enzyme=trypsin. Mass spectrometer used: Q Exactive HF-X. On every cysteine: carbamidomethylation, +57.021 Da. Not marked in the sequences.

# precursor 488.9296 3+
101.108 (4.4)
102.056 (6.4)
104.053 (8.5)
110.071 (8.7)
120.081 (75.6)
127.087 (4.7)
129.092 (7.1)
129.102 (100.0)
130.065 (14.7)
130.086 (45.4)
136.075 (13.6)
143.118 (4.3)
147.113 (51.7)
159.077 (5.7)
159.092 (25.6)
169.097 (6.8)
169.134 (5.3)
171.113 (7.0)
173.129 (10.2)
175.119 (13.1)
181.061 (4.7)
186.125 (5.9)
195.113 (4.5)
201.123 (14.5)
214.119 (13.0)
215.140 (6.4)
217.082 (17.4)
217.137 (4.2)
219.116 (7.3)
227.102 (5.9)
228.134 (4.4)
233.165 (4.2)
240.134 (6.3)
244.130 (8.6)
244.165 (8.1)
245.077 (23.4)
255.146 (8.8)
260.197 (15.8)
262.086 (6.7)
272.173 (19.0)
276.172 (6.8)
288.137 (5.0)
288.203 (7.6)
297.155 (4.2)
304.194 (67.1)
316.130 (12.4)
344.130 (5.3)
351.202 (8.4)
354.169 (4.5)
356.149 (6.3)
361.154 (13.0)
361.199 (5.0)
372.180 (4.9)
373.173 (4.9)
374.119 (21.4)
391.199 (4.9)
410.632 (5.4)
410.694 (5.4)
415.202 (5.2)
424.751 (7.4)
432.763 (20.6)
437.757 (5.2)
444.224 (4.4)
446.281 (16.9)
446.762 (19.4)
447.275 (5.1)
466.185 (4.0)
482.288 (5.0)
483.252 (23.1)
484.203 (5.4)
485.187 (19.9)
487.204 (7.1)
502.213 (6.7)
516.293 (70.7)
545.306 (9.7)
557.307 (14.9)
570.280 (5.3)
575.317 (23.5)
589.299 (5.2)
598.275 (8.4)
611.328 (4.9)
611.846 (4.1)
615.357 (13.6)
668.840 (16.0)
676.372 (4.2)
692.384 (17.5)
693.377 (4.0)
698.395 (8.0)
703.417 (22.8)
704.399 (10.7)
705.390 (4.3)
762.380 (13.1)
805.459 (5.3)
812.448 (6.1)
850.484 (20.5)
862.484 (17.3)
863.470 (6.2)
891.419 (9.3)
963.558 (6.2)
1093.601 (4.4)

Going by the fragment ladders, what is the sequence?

Precursor (3+) at m/z 488.9296: neutral mass 1463.767 Da.

From a start of water plus a proton (19.018), the y ions read from the C-terminal end:
y1 147.113: +128.095 = K
y2 260.197: +113.084 = L/I
y3 446.281: +186.084 = W
y4 575.317: +129.036 = E
y5 703.417: +128.100 = K
y6 850.484: +147.067 = F
y7 963.558: +113.074 = L/I
Step from the last y ion to MH+: 501.22 = a gap, left open

b ladder from the N-terminus, baseline proton = 1.007:
b2 244.130: +243.123 = possibly D + K, or R + S
b3 373.173: +129.043 = E
b4 502.213: +129.040 = E
b6 762.380: +260.167 = possibly F + L/I

So far the sequence reads <gap 243.123>EELFKEWLK, with masses in place of the unread parts. Read L as L or I.

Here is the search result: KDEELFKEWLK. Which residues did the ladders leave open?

243.123 = KD (calculated 243.122)
Peptide mass: 1463.766 Da (calculated).

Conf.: firm, 99%
Annotation: 101.108: a1, 102.056: immonium E, 120.081: immonium F, 129.102: y1-H2O, 130.086: y1-NH3, 147.113: y1, 159.092: immonium W, 227.102: b2-NH3, 244.130: b2, 260.197: y2, 354.169: internal-EEL-H2O, 356.149: b3-NH3, 372.180: internal-EEL, 373.173: b3, 374.119: internal-DEE, 444.224: internal-KEW, 446.281: y3, 482.288: y7^2, 483.252: prec-NH3^3, 484.203: b4-H2O, 485.187: b4-NH3, 487.204: internal-DEEL, 502.213: b4, 557.307: y4-H2O, 575.317: y4, 598.275: b5-NH3, 611.328: y9^2, 668.840: y10^2, 703.417: y5, 762.380: b6, 850.484: y6, 963.558: y7